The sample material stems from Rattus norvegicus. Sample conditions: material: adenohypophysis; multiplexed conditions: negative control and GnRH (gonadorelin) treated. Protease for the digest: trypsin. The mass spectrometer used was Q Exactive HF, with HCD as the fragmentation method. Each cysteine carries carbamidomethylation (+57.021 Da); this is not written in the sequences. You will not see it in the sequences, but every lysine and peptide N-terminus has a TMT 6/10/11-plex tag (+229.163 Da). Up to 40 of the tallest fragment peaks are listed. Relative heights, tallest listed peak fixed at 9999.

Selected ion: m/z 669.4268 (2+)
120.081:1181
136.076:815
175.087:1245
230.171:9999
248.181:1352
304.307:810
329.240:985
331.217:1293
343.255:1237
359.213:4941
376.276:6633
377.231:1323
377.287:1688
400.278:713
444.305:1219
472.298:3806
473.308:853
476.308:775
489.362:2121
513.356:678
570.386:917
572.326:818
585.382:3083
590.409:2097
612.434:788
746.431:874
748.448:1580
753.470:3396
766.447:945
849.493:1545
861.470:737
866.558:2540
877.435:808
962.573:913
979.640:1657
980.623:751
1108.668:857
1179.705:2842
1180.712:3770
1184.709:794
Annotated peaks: y1 (376.276); y2 (489.362); y3 (590.409); y4 (753.470); y5 (866.558); y6 (979.640); b1 (359.213); b2 (472.298); b3 (585.382); b4 (748.448); b5 (849.493); b6 (962.573); a1 (331.217); a2 (444.305); imm. Y (136.076); intact tag (230.171)
Best candidate: EILYTLK
P(correct): 55%
Runners-up: EIIYTLK (confidence 40%)
Leucine and isoleucine cannot be told apart here.
Precursor neutral mass: 1336.839 Da